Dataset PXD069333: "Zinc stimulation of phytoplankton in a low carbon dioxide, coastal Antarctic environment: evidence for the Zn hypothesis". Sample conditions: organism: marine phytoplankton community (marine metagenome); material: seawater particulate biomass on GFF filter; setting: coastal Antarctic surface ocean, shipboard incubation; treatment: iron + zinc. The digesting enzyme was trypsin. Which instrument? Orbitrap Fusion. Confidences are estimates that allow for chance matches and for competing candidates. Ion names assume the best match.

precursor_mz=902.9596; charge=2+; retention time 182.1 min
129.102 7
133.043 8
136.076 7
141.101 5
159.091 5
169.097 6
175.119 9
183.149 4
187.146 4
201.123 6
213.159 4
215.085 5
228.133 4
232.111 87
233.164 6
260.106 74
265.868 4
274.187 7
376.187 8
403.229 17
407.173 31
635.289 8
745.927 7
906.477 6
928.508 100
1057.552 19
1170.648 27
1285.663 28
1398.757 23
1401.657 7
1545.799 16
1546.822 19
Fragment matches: 133.043 a1 | 175.119 y1 | 201.123 internal TV | 213.159 internal VI | 232.111 a2 | 260.106 b2 | 274.187 y2 | 376.187 internal FLD | 403.229 y3 | 407.173 b3 | 635.289 b5 | 928.508 y8 | 1057.552 y9 | 1170.648 y10 | 1285.663 y11 | 1398.757 y12 | 1545.799 y13
Interpretation: C[Carbamidomethyl]VFLDLEPTVIDEVR, 99%
Mods: carbamidomethylation on C1; Molecular formula: C80H129N19O26S; Share of listed intensity explained: 83%; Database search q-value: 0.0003; Residues whose order the peaks leave open: C1-V2, P8-D12